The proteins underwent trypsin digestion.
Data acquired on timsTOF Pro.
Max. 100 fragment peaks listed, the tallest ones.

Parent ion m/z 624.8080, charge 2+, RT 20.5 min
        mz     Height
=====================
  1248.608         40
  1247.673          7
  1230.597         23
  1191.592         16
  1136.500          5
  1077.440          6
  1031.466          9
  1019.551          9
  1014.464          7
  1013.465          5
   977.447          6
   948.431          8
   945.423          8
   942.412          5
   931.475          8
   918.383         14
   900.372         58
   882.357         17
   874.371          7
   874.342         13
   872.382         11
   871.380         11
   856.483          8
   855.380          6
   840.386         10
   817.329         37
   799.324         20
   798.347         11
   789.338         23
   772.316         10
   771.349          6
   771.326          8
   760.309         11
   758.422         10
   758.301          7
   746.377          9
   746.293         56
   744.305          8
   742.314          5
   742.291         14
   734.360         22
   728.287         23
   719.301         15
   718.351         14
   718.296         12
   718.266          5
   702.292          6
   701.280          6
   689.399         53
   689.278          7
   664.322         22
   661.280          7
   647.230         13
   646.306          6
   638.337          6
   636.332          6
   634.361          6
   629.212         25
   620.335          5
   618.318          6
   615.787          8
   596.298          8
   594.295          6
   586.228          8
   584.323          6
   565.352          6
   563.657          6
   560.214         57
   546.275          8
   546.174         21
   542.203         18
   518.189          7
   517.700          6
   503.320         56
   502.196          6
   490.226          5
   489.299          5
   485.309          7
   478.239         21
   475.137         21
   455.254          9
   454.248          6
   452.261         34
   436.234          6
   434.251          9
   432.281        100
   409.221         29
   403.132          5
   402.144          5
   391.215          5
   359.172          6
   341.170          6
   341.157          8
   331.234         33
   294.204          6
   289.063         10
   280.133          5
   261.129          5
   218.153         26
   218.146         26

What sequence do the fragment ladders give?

The precursor appears at m/z 624.8080 with charge 2+; its neutral mass is 1247.601 Da.

From the C-terminus, the y series, with water plus one proton (19.018) as its origin:
y2 218.153: +199.135 = maybe A + K; order not shown
y3 331.234: +113.081 = L/I
y4 432.281: +101.047 = T
y5 503.320: +71.039 = A
y6 689.399: +186.079 = W
y7 840.386: +150.987 = C(+47.98)
y8 977.447: +137.061 = H
y10 1191.592: +214.145 = maybe L/I + T; order not shown
Delta mass, final y ion to intact peptide (MH+): 57.02 = G

b fragments, read from the N-terminus, starting with one proton (1.007):
b 409.221: +408.214 = residues not identified by this step
b 560.214: +150.993 = C(+47.98)
b 746.293: +186.079 = W
b 817.329: +71.036 = A
b 918.383: +101.054 = T
b 1031.466: +113.083 = L/I
Difference between MH+ less water and the last b ion: 199.13 = maybe A + K; order not shown

So far the sequence reads G<gap 214.145>HC(triox)WATL<gap 199.135>, with masses in place of the unread parts. L is written for L/I.

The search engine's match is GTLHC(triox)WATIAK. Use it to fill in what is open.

TL weighs 214.132, for the gap of 214.145.
AK weighs 199.132, for the gap of 199.135.
Its calculated mass is 1247.597 Da, and the precursor gives 1247.601.

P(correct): 90%
What each peak is: y2 = 218.15, int(HC(triox)) = 289.06, y3 = 331.23, int(WAT) = 359.17, b4-18 = 391.22, int(LHC(triox)) = 402.14, b4 = 409.22, y4 = 432.28, int(HC(triox)W) = 475.14, y5-18 = 485.31, y5 = 503.32, b5-18 = 542.20, int(HC(triox)WA) = 546.17, b5 = 560.21, y10^2 = 596.30, y6 = 689.40, a6 = 718.30, b6-18 = 728.29, b6 = 746.29, a7 = 789.34, b7-18 = 799.32, b7 = 817.33, y7 = 840.39, b8-18 = 900.37, b8 = 918.38, y8 = 977.45, b9-18 = 1013.47, b9 = 1031.47, y10 = 1191.59, precursor = 1248.61